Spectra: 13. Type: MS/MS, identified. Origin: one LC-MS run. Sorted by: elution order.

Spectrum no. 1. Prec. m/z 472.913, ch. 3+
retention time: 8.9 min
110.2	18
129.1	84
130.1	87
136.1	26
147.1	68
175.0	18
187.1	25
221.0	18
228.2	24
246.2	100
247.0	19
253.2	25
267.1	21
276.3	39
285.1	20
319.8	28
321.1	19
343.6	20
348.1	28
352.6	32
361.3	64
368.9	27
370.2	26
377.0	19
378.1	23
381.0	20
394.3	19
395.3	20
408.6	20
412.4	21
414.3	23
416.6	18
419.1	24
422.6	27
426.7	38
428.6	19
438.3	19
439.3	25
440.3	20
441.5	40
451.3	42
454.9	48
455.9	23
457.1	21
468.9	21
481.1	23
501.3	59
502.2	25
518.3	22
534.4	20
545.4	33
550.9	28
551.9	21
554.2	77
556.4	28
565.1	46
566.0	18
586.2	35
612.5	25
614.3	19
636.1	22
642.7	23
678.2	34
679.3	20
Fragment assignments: 147.1 y1, 246.2 y2, 361.3 y3, 565.1 y5, 678.2 y6, 285.1 b2, 276.3 b4++, 319.8 b5++, 370.2 b6++, 426.7 b7++, 586.2 b10++, 129.1 y1-H2O, 228.2 y2-H2O, 394.3 a3, 110.2 Imm-H, 566.0 y5 M+1
Best match: KRHESTLGM(ox)DVK (confidence 99%)
Cleavages seen: 8 of 11
Neutral mass: 1415.717 Da

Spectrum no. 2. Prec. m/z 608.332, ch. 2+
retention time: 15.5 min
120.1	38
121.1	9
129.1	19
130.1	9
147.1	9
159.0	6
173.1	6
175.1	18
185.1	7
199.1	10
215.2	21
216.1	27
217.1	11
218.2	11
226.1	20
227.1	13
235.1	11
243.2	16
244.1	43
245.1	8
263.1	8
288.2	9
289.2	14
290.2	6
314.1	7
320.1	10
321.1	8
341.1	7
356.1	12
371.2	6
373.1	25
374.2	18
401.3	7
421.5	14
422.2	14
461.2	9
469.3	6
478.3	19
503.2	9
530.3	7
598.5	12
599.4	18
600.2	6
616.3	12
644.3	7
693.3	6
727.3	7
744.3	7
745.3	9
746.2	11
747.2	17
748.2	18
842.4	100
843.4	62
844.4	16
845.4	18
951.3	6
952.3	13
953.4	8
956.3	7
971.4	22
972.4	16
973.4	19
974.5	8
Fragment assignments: 147.1 y1, 503.2 y5, 616.3 y6, 744.3 y7, 845.4 y8, 973.4 y9, 243.2 b2, 371.2 b3, 842.4 b7, 129.1 y1-H2O, 356.1 y4-H2O, 727.3 y7-NH3, 956.3 y9-NH3, 215.2 a2, 599.4 prec-H2O++, 843.4 b7 M+1, 974.5 y9 M+1
Best match: LEQTQLEGVAK (confidence 99%)
Cleavages seen: 7 of 10
Neutral mass: 1214.649 Da

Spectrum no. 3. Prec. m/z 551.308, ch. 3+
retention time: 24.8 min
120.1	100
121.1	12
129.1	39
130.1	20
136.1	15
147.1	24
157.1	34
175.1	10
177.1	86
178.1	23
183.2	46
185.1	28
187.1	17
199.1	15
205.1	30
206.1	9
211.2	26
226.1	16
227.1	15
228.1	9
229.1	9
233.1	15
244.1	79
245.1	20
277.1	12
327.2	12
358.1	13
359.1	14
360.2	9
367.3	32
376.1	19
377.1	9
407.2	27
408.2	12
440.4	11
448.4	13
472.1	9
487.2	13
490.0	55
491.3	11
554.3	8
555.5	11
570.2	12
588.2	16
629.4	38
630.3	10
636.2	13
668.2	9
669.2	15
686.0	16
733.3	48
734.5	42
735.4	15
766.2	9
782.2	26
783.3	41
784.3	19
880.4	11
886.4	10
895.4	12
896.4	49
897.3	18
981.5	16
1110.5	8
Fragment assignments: 147.1 y1, 244.1 y2, 407.2 y3, 636.2 y5, 733.3 y6, 880.4 y7, 981.5 y8, 1110.5 y9, 629.4 y10++, 686.0 y11++, 490.0 y12+++, 185.1 b2, 129.1 y1-H2O, 226.1 y2-H2O, 157.1 a2, 367.3 y6++ or a4, 120.1 Imm-F, 136.1 Imm-Y
Best match: IAPIFETFPTKYPK (confidence 99%)
Cleavages seen: 11 of 13
Neutral mass: 1650.902 Da

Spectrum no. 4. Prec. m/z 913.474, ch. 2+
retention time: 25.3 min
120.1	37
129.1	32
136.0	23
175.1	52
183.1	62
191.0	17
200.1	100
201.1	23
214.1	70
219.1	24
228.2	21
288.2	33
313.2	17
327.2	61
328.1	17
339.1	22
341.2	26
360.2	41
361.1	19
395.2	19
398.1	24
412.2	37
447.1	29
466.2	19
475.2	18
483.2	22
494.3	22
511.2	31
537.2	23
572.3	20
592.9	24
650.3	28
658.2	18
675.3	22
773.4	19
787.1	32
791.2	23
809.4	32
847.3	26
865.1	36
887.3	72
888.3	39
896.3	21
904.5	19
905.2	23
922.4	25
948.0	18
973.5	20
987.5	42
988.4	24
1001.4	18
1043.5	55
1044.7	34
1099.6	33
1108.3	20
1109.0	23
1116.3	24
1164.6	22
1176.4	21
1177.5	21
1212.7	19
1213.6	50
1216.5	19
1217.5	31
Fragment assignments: 175.1 y1, 360.2 y3, 475.2 y4, 675.3 y6, 887.3 y8, 1001.4 y9, 1216.5 y11, 214.1 b2, 327.2 b3, 511.2 b5, 773.4 y7-NH3, 494.3 b5-NH3, 412.2 a4, 483.2 a5, 904.5 prec-H2O++, 888.3 y8 M+1
Best match: VNLLAVTNNPDSLDGQR (confidence 99%)
Cleavages seen: 10 of 16
Neutral mass: 1824.933 Da

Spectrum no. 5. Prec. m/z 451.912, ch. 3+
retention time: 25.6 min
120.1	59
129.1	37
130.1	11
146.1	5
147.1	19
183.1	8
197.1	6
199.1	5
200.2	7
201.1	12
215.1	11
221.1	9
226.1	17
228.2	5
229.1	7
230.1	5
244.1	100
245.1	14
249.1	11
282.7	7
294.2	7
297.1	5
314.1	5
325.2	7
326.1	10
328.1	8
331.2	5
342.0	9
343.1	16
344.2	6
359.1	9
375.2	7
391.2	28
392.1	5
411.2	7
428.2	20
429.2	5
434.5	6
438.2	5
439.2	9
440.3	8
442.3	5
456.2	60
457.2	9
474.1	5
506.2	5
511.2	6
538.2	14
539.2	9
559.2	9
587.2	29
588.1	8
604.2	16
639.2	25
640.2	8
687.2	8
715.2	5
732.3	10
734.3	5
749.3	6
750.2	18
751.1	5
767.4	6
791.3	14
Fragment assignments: 147.1 y1, 244.1 y2, 391.2 y3, 538.2 y4, 639.2 y5, 767.4 y6, 506.2 y8++, 228.2 b2, 343.1 b3, 456.2 b4, 587.2 b5, 294.2 b5++, 129.1 y1-H2O, 226.1 y2-H2O, 749.3 y6-H2O, 325.2 b3-H2O, 326.1 b3-NH3, 438.2 b4-H2O, 439.2 b4-NH3, 200.2 a2, 428.2 a4, 604.2 b10++ or y10-H2O++, 120.1 Imm-F, 392.1 y3 M+1, 457.2 b4 M+1, 588.1 b5 M+1, 640.2 y5 M+1
Best match: KVDLMQTFFPK (confidence 99%)
Cleavages seen: 9 of 10
Neutral mass: 1352.714 Da

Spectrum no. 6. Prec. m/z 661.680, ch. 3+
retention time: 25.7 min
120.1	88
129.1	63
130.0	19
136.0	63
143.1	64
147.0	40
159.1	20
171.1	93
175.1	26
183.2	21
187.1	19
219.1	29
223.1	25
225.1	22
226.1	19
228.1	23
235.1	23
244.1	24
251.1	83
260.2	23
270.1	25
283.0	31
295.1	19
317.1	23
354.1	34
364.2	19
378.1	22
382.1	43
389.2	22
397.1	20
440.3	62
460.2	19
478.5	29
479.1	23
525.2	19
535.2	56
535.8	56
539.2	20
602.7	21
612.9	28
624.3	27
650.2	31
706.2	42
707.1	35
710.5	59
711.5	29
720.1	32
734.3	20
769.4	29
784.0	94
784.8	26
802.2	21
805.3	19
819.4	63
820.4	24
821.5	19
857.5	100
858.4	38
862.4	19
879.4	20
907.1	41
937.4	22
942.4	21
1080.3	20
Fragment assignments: 147.0 y1, 260.2 y2, 734.3 y6, 710.5 y13++, 784.0 y14++, 857.5 y15++, 907.1 y16++, 942.4 y17++, 171.1 b2, 270.1 b3, 129.1 y1-H2O, 143.1 a2, 389.2 a4, 862.4 y7 or b16++, 120.1 Imm-F
Best match: VAVFFGGMAIQKDEETLK (confidence 99%)
Cleavages seen: 8 of 17
Neutral mass: 1982.018 Da

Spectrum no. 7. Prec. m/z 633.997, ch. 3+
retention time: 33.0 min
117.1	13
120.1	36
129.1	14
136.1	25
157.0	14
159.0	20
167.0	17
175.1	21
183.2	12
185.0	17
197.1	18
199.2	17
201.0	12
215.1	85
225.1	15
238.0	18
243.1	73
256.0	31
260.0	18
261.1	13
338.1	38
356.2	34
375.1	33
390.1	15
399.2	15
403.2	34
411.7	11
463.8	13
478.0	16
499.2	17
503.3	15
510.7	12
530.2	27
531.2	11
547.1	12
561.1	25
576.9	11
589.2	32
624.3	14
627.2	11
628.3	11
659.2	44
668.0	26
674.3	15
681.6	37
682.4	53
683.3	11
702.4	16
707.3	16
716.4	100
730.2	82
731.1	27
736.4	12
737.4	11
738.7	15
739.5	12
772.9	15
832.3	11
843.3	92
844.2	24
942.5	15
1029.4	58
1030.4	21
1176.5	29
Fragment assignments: 175.1 y1, 399.2 y3, 530.2 y4, 659.2 y5, 730.2 y6, 843.3 y7, 1029.4 y8, 1176.5 y9, 589.2 y9++, 624.3 y10++, 668.0 y11++, 716.4 y12++, 478.0 y12+++, 772.9 y13++, 243.1 b2, 356.2 b3, 157.0 y1-H2O, 225.1 b2-H2O, 338.1 b3-H2O, 576.9 b10-H2O++, 215.1 a2, 120.1 Imm-F, 159.0 Imm-W, 531.2 y4 M+1, 731.1 y6 M+1, 844.2 y7 M+1, 1030.4 y8 M+1
Best match: ELLLPSAFWIAEMHSR (confidence 99%)
Cleavages seen: 13 of 15
Neutral mass: 1898.969 Da

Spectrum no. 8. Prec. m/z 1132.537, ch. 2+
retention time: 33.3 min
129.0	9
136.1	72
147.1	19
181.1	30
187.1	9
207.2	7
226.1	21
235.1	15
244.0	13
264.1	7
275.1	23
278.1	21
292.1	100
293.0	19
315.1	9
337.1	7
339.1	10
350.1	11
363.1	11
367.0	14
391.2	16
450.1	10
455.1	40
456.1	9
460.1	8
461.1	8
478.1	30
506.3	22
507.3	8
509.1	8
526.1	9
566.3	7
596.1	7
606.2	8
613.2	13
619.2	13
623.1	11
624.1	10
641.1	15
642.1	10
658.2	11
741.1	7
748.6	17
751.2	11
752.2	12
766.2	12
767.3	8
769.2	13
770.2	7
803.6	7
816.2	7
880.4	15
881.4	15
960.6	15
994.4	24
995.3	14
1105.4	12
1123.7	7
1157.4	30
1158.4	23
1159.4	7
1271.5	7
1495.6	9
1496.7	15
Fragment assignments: 147.1 y1, 278.1 y2, 391.2 y3, 506.3 y4, 619.2 y5, 766.2 y6, 880.4 y7, 1157.4 y9, 1495.6 y12, 748.6 y12++, 292.1 b2, 455.1 b3, 526.1 b4, 641.1 b5, 769.2 b6, 129.0 y1-H2O, 803.6 y13-H2O++, 275.1 b2-NH3, 509.1 b4-NH3, 623.1 b5-H2O, 751.2 b6-H2O, 752.2 b6-NH3, 264.1 a2, 613.2 a5, 994.4 y8 or b8, 1123.7 prec-H2O++, 456.1 b3 M+1, 507.3 y4 M+1, 770.2 b6 M+1, 1158.4 y9 M+1
Best match: YQYADQPQIYNNFLDIMK (confidence 99%)
Cleavages seen: 13 of 17
Neutral mass: 2263.059 Da

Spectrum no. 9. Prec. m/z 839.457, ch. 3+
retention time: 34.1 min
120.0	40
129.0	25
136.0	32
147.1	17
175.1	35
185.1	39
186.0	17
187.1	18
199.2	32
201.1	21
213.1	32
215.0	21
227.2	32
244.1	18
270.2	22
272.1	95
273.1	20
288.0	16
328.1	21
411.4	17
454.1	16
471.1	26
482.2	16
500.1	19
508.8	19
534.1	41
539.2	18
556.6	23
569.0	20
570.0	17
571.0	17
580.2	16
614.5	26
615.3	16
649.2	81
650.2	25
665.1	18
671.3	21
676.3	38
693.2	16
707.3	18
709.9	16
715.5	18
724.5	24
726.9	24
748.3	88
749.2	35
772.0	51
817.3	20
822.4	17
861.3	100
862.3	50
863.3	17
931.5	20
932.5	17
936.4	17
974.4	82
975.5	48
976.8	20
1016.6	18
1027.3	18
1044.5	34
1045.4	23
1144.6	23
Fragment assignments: 175.1 y1, 534.1 y4, 649.2 y5, 748.3 y6, 861.3 y7, 974.4 y8, 129.0 b2++, 931.5 b8, 1044.5 b9, 715.5 b13++, 772.0 b14++, 288.0 y2-H2O, 671.3 y12-H2O++, 580.2 b5-NH3, 650.2 y5 M+1, 749.2 y6 M+1, 862.3 y7 M+1, 975.5 y8 M+1, 1045.4 b9 M+1
Best match: KQILNSC(cam)SIIASNLLLVDEVMR (confidence 99%)
Cleavages seen: 10 of 21
Neutral mass: 2515.349 Da

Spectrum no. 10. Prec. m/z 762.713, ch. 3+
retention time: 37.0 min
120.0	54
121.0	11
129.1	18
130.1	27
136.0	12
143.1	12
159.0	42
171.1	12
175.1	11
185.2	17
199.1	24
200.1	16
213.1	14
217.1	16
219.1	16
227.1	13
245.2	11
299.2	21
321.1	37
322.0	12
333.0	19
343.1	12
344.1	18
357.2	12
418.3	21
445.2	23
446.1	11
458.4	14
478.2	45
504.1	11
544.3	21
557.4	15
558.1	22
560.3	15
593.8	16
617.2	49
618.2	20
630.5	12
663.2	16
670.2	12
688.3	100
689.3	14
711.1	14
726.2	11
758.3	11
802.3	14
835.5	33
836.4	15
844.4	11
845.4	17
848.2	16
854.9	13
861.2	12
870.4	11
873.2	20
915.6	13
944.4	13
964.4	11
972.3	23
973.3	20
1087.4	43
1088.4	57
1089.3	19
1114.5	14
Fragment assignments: 175.1 y1, 445.2 y5, 560.3 y6, 617.2 y7, 688.3 y8, 458.4 y10++, 219.1 b2, 333.0 b3, 845.4 b8, 944.4 b9, 835.5 b16++, 854.9 b17-H2O++, 159.0 Imm-W, 618.2 y7 M+1, 689.3 y8 M+1
Best match: SMNLAEQAVWALGNIAGDGAAAR (confidence 99%)
Cleavages seen: 10 of 22
Neutral mass: 2285.117 Da

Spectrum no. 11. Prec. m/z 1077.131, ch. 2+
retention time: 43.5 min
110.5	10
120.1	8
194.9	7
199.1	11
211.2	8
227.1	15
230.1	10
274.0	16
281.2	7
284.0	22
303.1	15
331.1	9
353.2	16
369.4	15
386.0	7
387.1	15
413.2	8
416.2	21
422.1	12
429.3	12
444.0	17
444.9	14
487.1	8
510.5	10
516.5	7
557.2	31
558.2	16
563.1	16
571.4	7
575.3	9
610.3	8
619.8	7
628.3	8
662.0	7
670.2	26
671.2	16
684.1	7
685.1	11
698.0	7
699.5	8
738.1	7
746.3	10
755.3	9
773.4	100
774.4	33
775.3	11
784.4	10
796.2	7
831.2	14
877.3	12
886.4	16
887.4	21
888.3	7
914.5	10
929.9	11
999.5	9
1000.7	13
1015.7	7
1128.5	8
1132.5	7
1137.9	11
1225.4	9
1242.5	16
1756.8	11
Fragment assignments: 303.1 y2, 416.2 y3, 563.1 y4, 773.4 y6, 886.4 y7, 999.5 y8, 1128.5 y9, 1242.5 y10, 1756.8 y14, 227.1 b2, 284.0 b3, 557.2 b5, 670.2 b6, 199.1 a2, 755.3 y6-H2O or a7, 120.1 Imm-F, 774.4 y6 M+1
Best match: LIGLC(cam)LLQNELLPLFLQR (confidence 99%)
Cleavages seen: 13 of 17
Neutral mass: 2152.247 Da

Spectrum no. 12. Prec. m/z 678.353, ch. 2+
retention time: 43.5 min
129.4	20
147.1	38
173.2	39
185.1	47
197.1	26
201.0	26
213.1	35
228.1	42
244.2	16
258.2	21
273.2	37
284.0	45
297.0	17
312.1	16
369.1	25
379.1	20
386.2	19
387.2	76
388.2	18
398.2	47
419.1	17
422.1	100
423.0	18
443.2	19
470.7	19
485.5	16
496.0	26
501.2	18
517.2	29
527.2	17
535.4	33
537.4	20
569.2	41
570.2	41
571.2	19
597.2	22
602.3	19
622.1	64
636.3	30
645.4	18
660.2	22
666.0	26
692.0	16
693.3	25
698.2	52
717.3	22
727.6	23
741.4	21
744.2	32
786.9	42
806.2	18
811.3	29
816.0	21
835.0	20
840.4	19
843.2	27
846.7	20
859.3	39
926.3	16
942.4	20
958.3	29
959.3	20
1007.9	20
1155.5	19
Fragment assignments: 147.1 y1, 422.1 y3, 569.2 y4, 698.2 y5, 811.3 y6, 958.3 y7, 622.1 y10++, 398.2 b4, 527.2 b5-H2O, 517.2 a5, 423.0 y3 M+1, 959.3 y7 M+1
Best match: (ac)-ALNGFLEFFQK (confidence 95%)
Cleavages seen: 7 of 10
Neutral mass: 1354.691 Da

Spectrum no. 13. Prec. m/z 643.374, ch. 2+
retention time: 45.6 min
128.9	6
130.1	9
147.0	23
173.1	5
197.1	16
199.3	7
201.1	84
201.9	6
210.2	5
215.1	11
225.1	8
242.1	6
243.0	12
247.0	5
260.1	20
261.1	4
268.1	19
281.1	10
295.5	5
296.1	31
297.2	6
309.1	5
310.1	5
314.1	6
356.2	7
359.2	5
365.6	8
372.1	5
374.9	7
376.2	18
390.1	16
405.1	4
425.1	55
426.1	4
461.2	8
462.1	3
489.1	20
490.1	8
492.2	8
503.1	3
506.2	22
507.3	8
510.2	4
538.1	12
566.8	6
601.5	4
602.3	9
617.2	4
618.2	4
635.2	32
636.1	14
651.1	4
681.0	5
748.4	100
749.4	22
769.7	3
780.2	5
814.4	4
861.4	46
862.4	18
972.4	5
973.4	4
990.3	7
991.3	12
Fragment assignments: 147.0 y1, 260.1 y2, 359.2 y3, 506.2 y4, 635.2 y5, 748.4 y6, 861.4 y7, 225.1 b2, 296.1 b3, 425.1 b4, 538.1 b5, 130.1 y1-NH3, 242.1 y2-H2O, 243.0 y2-NH3, 197.1 a2, 268.1 a3, 426.1 b4 M+1, 507.3 y4 M+1, 636.1 y5 M+1, 749.4 y6 M+1, 862.4 y7 M+1
Best match: (pyro)-QLAEILEFVLK (confidence 99%)
Cleavages seen: 9 of 10
Neutral mass: 1284.733 Da

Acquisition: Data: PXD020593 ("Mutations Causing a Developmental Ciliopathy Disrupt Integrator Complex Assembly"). Organisms in this study: Drosophila melanogaster and Homo sapiens. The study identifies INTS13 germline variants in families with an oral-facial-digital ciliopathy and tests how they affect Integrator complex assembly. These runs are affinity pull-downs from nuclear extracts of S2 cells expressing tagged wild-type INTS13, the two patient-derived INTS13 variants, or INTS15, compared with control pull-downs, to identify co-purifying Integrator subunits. Sample conditions: strain: S2. The digesting enzyme was trypsin. The spectra were recorded on Orbitrap Fusion. Fragment m/z values are accurate only to about 0.5.